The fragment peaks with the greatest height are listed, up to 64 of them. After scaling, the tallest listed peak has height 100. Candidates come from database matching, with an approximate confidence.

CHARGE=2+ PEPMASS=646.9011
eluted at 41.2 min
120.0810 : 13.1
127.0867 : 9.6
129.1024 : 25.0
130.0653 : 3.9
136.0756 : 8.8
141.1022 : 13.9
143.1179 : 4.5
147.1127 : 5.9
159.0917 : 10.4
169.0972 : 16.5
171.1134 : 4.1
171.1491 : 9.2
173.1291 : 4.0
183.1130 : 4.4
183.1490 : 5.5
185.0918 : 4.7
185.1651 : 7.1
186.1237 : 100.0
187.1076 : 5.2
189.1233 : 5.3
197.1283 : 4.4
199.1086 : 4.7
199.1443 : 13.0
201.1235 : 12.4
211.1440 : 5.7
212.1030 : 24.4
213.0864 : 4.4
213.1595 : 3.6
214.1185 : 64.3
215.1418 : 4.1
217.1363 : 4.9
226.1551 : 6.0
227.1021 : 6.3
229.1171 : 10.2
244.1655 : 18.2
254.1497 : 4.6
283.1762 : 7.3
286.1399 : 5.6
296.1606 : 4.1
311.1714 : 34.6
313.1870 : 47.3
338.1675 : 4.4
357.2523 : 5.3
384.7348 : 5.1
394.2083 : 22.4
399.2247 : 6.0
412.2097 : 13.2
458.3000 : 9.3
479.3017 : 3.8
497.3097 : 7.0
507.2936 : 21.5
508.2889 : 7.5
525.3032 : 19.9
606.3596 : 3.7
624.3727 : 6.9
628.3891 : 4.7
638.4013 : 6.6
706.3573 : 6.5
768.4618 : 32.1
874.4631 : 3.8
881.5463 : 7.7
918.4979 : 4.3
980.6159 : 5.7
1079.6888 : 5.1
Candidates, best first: {"NVVVIPNVTLPK": 0.99}
Modified residues: none
Chemical formula: C60H105N15O16
Mass error: +1.0 ppm
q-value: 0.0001
Protein: Uncharacterized protein (AA0117_g1882, A0A177E178)
Precursor neutral mass: 1291.788 Da
Termini: one end was not made by the enzyme
Residues whose order the peaks leave open: N1-V2, P6-V8
Marked peaks:
120.0810 : 13.1 (n/a)
127.0867 : 9.6 (n/a)
129.1024 : 25.0 (y1-18)
130.0653 : 3.9 (n/a)
136.0756 : 8.8 (n/a)
141.1022 : 13.9 (n/a)
143.1179 : 4.5 (n/a)
147.1127 : 5.9 (y1)
159.0917 : 10.4 (n/a)
169.0972 : 16.5 (n/a)
171.1134 : 4.1 (n/a)
171.1491 : 9.2 (internal VV-28)
173.1291 : 4.0 (internal VT-28)
183.1130 : 4.4 (internal VT-18)
183.1490 : 5.5 (internal IP-28)
185.0918 : 4.7 (n/a)
185.1651 : 7.1 (internal VI-28)
186.1237 : 100.0 (a2)
187.1076 : 5.2 (n/a)
189.1233 : 5.3 (n/a)
197.1283 : 4.4 (n/a)
199.1086 : 4.7 (n/a)
199.1443 : 13.0 (internal VV)
201.1235 : 12.4 (internal VT)
211.1440 : 5.7 (internal IP)
212.1030 : 24.4 (internal PN)
213.0864 : 4.4 (n/a)
213.1595 : 3.6 (internal VI)
214.1185 : 64.3 (b2)
215.1418 : 4.1 (n/a)
217.1363 : 4.9 (n/a)
226.1551 : 6.0 (y2-18)
227.1021 : 6.3 (n/a)
229.1171 : 10.2 (n/a)
244.1655 : 18.2 (y2)
254.1497 : 4.6 (n/a)
283.1762 : 7.3 (n/a)
286.1399 : 5.6 (n/a)
296.1606 : 4.1 (b3-17)
311.1714 : 34.6 (internal PNV)
313.1870 : 47.3 (b3)
338.1675 : 4.4 (n/a)
357.2523 : 5.3 (y3)
384.7348 : 5.1 (y7(2+))
394.2083 : 22.4 (n/a)
399.2247 : 6.0 (n/a)
412.2097 : 13.2 (n/a)
458.3000 : 9.3 (y4)
479.3017 : 3.8 (n/a)
497.3097 : 7.0 (n/a)
507.2936 : 21.5 (n/a)
508.2889 : 7.5 (n/a)
525.3032 : 19.9 (internal PNVTL)
606.3596 : 3.7 (n/a)
624.3727 : 6.9 (n/a)
628.3891 : 4.7 (n/a)
638.4013 : 6.6 (n/a)
706.3573 : 6.5 (n/a)
768.4618 : 32.1 (y7)
874.4631 : 3.8 (n/a)
881.5463 : 7.7 (y8)
918.4979 : 4.3 (n/a)
980.6159 : 5.7 (y9)
1079.6888 : 5.1 (y10)

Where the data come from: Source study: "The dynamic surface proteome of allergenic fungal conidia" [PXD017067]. Sample conditions: organism: Alternaria alternata; material: resting conidia. Peptides were produced with trypsin as the protease. MS instrument: Q Exactive.